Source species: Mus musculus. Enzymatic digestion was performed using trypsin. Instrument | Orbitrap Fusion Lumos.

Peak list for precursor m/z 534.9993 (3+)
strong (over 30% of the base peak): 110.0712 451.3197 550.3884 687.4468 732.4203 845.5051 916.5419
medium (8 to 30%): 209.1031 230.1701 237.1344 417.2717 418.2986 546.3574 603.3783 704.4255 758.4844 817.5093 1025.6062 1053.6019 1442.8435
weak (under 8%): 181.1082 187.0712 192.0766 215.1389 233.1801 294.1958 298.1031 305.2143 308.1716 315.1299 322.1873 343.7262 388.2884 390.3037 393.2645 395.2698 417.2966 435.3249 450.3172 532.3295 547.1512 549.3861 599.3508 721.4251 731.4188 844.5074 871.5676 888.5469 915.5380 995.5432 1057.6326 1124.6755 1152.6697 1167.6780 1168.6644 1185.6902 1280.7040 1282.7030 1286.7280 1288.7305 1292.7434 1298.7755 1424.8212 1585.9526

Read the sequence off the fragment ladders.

A precursor at m/z 534.9993 with charge 3+ means a neutral mass of 1601.976 Da.

In the y series, reading runs from the C-terminus and begins at water plus a proton (19.018):
y1 451.3197: +432.3019 = K(+304.21)
y2 550.3884: +99.0687 = V
y3 687.4468: +137.0584 = H
y4 758.4844: +71.0376 = A
y5 871.5676: +113.0832 = L/I
y ion 1057.6326: +186.0650 = a gap that may be W, or A + D, or E + G (this step gives no order)
y ion 1185.6902: +128.0576 = Q
Beyond the last y ion, up to the whole peptide (MH+): 417.29 = L/I with the terminal +304.21

Starting from a proton (1.007), the b series reads from the N-terminus:
b1 418.2986: +417.2913 = L/I with the terminal +304.21
b2 546.3574: +128.0588 = Q
b3 603.3783: +57.0209 = G
b4 732.4203: +129.0420 = E
b5 845.5051: +113.0848 = L/I
b6 916.5419: +71.0368 = A
b7 1053.6019: +137.0600 = H
b8 1152.6697: +99.0678 = V
From the final b ion to the whole peptide (MH+ minus water): 432.30 = K(+304.21)

The peptide comes out as [+304.2071]-LQGEIAHVK[+304.2071], calculated mass 1601.975 Da. Telling L from I takes more than these masses.

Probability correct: 99%
Peak identities: 451.3197 is y1, 550.3884 is y2, 687.4468 is y3, 758.4844 is y4, 871.5676 is y5, 1057.6326 is y7, 1185.6902 is y8, 418.2986 is b1, 546.3574 is b2, 603.3783 is b3, 732.4203 is b4, 845.5051 is b5, 916.5419 is b6, 1053.6019 is b7, 1152.6697 is b8, 1167.6780 is y8-H2O, 1168.6644 is y8-NH3, 390.3037 is a1, 704.4255 is a4, 817.5093 is a5, 888.5469 is a6, 1025.6062 is a7, 1124.6755 is a8, 181.1082 is int. AH-CO, 187.0712 is int. GE, 209.1031 is int. AH, 237.1344 is int. HV, 308.1716 is int. AHV, 315.1299 is int. QGE, 322.1873 is int. IAH, 110.0712 is Imm-H, 305.2143 is cleaved tag